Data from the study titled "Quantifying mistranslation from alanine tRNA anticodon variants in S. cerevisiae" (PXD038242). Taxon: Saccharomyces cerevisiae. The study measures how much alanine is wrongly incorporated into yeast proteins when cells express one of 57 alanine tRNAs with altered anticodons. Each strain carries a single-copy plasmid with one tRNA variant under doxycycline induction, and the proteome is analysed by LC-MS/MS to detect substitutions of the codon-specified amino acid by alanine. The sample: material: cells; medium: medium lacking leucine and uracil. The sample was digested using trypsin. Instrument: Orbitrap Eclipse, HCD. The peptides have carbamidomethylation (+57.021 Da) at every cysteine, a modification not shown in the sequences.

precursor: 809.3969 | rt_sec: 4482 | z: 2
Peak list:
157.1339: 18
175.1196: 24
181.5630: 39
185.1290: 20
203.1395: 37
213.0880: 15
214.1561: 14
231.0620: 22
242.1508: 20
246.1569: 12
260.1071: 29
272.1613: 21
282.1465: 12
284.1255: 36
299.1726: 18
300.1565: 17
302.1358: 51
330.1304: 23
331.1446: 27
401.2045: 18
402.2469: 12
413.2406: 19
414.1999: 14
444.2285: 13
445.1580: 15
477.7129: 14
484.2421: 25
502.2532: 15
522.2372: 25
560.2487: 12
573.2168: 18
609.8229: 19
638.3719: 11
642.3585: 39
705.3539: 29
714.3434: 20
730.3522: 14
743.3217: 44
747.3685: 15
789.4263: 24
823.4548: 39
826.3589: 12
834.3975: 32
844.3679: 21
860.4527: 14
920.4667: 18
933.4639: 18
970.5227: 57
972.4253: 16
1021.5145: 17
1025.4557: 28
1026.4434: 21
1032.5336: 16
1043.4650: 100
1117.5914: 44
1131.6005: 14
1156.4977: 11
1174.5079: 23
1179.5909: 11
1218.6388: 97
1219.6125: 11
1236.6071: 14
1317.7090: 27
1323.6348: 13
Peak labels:
y2 +AL 203.1395
b2 +DD 231.0620
b3 +V 330.1304
b4 +D 445.1580
b5 +Q 573.2168
b6 +K[Acetyl] 743.3217
b7 +T 844.3679
b8 +Q 972.4253
b9 +A 1043.4650
b9 2+ 522.2372
b10 +M 1174.5079
y2-H2O 185.1290
b7-H2O 826.3589
b8-H2O 2+ 477.7129
b9-H2O 1025.4557
b9-NH3 1026.4434
b10-H2O 1156.4977
a3 302.1358
internal-QAM 331.1446
internal-DQK[Acetyl] 414.1999
internal-AMQL 444.2285
Call: DDVDQK[Acetyl]TQAMQLAL 99%
Mods: acetylation on K6; Calculated monoisotopic mass: 1616.7716 Da; Protein: 5-methyltetrahydropteroyltriglutamate--homocysteine methyltransferase (MET6, P05694); Position in protein: 579-592; Termini: one end was not made by the enzyme; Residues whose order the peaks leave open: Q11-L12, A13-L14